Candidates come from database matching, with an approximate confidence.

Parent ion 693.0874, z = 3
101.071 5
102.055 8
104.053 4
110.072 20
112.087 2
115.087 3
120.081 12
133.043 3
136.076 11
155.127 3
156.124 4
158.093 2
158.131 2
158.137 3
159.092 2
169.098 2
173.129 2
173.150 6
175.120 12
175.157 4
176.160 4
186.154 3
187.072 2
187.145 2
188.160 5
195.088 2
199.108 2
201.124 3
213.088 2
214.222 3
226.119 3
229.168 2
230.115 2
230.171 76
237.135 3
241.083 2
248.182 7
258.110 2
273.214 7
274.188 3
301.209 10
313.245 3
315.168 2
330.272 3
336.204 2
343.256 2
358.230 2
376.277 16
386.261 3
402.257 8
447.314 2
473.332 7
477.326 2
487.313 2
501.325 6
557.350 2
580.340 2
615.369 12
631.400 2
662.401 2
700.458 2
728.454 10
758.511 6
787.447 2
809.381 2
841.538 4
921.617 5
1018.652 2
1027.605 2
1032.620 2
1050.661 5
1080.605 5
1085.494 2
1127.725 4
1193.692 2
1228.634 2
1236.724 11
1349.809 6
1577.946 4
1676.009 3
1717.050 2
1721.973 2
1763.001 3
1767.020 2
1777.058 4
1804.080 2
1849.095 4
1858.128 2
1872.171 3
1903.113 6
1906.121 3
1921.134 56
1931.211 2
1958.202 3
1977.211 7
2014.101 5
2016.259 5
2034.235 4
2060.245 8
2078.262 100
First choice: [+229.1629]-ATVNLLGEEK[+229.1629]K[+229.1629]ST (98%)
Mods: a TMT 6/10/11-plex tag on the N-terminus, a TMT 6/10/11-plex tag on K10 and a TMT 6/10/11-plex tag on K11 | Formula: C83[13C]12H164N19[15N]3O28 | Calculated mass: 2076.2399 Da | Precursor error: +0.2 ppm | Intensity explained: 30% | Backbone bonds with an ion: 9 of 12 | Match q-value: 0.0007 | Protein's organism: Homo sapiens | Measured neutral mass: 2076.240 Da | Order taken from the database: G7-E8, K10-S12
Fragment annotation: y4 921.62 | y5 1050.66 | y7 1236.72 | y8 1349.81 | y11 1676.01 | y12 1777.06 | b1 301.21 | b2 402.26 | b3 501.33 | b4 615.37 | b5 728.45 | b6 841.54 | b8 1027.61 | b12 1958.20 | y1-H2O 102.06 | a1 273.21 | a3 473.33 | a5 700.46 | tag ion 230.17

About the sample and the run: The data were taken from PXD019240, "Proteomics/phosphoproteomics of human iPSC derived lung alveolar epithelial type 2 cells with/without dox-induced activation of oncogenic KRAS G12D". Sampled organism(s): Homo sapiens. The sample: strain: iPSC line with NKX2-1 GFP and SFTPC tdTomato reporters; material: iPSC-derived alveolar epithelial type 2 cells; genotype: doxycycline-inducible KRAS G12D in AAVS1; extract: whole proteome; tmt mix: doxycycline vs vehicle. Protease: trypsin. MS/MS acquired on Q Exactive HF-X. Fragment m/z values are singly charged equivalents where a charge could be assigned, and as recorded otherwise.